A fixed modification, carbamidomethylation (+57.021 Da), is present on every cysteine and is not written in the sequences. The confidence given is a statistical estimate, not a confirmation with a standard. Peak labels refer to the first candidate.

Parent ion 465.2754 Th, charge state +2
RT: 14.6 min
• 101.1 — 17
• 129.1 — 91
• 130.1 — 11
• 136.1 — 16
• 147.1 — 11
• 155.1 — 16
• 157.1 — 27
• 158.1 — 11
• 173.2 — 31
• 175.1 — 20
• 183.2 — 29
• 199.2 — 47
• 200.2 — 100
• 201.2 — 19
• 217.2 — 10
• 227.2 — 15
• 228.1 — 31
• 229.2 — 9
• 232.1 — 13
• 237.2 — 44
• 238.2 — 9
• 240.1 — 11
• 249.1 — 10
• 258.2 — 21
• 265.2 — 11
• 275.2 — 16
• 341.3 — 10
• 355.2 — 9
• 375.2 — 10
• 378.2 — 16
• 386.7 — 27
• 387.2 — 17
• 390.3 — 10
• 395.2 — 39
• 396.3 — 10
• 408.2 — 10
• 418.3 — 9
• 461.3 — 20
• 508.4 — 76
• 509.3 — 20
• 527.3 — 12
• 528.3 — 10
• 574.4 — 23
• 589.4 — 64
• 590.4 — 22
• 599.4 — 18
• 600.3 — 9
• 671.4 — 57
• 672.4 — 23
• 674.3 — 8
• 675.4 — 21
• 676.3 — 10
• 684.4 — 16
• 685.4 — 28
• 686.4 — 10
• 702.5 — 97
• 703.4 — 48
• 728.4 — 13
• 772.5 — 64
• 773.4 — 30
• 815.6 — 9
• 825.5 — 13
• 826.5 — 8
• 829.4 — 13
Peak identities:
- 147.1: y1 +K
- 418.3: y4 +GTI
- 589.4: y6 +GN
- 702.5: y7 +I
- 815.6: y8 +L
- 228.1: b2 +NL
- 341.3: b3 +I
- 129.1: y1-H2O
- 200.2: a2
- 590.4: y6 13C
- 703.4: y7 13C
Putative IDs:
- NLIGNGTIK | 85%
- LLQLADQK at M+1 | 5%
More than one peptide fits the precursor and some of the fragments.
Precursor mass error: +2.2 ppm
Explained intensity: 32%
Cleavages seen: 5 of 8
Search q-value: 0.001
Neutral mass: 928.536 Da

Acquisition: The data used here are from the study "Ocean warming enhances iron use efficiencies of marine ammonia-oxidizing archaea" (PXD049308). Sample source (organism): Nitrosopumilus maritimus SCM1. Experimental condition: strain: SCM1; material: whole cells; medium: trace metal clean medium with 1 mM ammonia. Enzyme used for proteolysis: trypsin. The instrument in this experiment was Orbitrap Fusion. Expect fragment mass errors of up to 0.5 m/z.